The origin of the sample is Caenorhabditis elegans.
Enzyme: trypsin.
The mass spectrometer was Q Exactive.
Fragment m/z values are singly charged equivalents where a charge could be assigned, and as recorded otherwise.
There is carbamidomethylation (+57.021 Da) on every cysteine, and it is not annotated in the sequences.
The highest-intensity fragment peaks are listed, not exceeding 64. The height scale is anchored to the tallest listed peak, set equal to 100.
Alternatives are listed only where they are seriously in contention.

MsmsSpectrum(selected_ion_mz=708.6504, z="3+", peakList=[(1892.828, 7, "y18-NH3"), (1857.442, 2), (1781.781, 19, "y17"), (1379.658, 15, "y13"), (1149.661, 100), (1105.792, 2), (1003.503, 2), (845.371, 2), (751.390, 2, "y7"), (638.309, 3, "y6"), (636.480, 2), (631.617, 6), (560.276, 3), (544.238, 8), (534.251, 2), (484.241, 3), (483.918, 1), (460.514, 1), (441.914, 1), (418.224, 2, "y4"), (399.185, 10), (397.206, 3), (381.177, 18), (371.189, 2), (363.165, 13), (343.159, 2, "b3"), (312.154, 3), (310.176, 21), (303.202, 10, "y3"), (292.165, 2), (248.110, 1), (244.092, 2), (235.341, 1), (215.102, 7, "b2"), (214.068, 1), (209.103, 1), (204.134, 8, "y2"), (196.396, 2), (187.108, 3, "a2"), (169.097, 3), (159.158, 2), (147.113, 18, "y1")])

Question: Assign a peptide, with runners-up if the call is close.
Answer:
1. VDQGSEETTSSHDIYGDVGK (very high, 99%)

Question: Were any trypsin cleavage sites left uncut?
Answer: It has none.

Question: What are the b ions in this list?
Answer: b2 and b3.

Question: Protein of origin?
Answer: Serine palmitoyltransferase 2 (sptl-2, Q20375), residues 44 to 63.

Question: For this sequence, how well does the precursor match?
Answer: That is an error of +0.1 ppm, since the calculated m/z is 708.6503.